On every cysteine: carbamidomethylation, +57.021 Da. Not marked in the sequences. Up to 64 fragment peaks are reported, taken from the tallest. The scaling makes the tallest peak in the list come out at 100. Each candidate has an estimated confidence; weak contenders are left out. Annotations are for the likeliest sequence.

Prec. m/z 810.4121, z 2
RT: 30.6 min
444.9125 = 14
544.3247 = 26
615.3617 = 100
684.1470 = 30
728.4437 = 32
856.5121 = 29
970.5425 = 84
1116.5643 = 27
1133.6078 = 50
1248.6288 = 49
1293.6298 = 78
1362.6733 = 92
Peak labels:
m/z 544.3247: y(4)
m/z 615.3617: y(5) +A
m/z 728.4437: y(6) +I
m/z 856.5121: y(7) +Q
m/z 970.5425: y(8) +N
m/z 1133.6078: y(9) +Y
m/z 1248.6288: y(10) +D
m/z 1362.6733: y(11) +N
m/z 1116.5643: y(9)-17
Leading candidate: GSINDYNQIAQQLR (99%)
Matched intensity: 80%
Bonds covered: 8 of 13
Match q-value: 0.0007
Measured neutral mass: 1618.810 Da

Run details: Origin (species): Arabidopsis thaliana. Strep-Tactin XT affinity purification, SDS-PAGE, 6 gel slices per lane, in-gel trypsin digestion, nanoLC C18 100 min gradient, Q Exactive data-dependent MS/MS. Recorded for this sample: material: rosette leaf, StrepTactin affinity eluate. Protein cleavage by trypsin. Instrument = Q Exactive.